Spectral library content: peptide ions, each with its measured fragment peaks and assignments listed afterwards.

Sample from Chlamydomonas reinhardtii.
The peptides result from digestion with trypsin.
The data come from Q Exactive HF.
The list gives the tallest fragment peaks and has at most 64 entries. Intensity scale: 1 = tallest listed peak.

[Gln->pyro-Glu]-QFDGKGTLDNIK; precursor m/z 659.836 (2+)
120.0811 ... 0.02 "imm(F)"
129.1023 ... 0.19 "y1-H2O"
130.0862 ... 0.05 "y1-NH3"
136.0760 ... 0.03
147.1127 ... 0.09 "y1"
158.0924 ... 0.01
171.1124 ... 0.01
175.1196 ... 0.05
186.1237 ... 0.07 "GK internal"
197.1292 ... 0.01 "TL-H2O internal"
210.0245 ... 0.01
215.1383 ... 0.02 "TL internal"
218.1513 ... 0.01
228.1337 ... 0.03 "NI internal"
229.1195 ... 0.01 "LD internal"
230.0771 ... 0.02 "DN internal"
233.1321 ... 0.06
240.1350 ... 0.02
243.1352 ... 0.05
254.1532 ... 0.01
259.1080 ... 0.04 "b2"
260.1958 ... 0.06 "y2"
283.1391 ... 0.05
285.1557 ... 0.01
289.1601 ... 0.04
301.1508 ... 0.04 "DGK internal"
303.5294 ... 0.04
343.1586 ... 0.03 "LDN internal"
401.2383 ... 0.01
430.2781 ... 0.03
444.7597 ... 0.07 "y8 2+"
461.2176 ... 0.06
473.7758 ... 0.06
484.2032 ... 0.04
489.2635 ... 0.08 "y4"
530.7786 ... 0.05 "y10 2+"
562.2578 ... 0.06
563.3574 ... 0.02
595.3226 ... 0.11 "y11-H2O 2+"
597.2932 ... 0.11
602.3497 ... 0.10 "y5"
614.3052 ... 0.08
616.2787 ... 0.09 "b6"
677.2922 ... 0.06
686.3398 ... 0.08
703.4041 ... 0.09 "y6"
713.4238 ... 0.04
742.4083 ... 0.12 "y7-H2O"
760.4167 ... 0.98 "y7"
776.3530 ... 0.16
812.3860 ... 0.18 "b8-H2O"
829.3349 ... 0.09
931.4848 ... 0.10
945.4282 ... 0.31 "b9"
1057.5200 ... 1.00
1059.4666 ... 0.39 "b10"
1126.5886 ... 0.42
1318.6572 ... 0.55 "parent"
Chance of being right: 0.99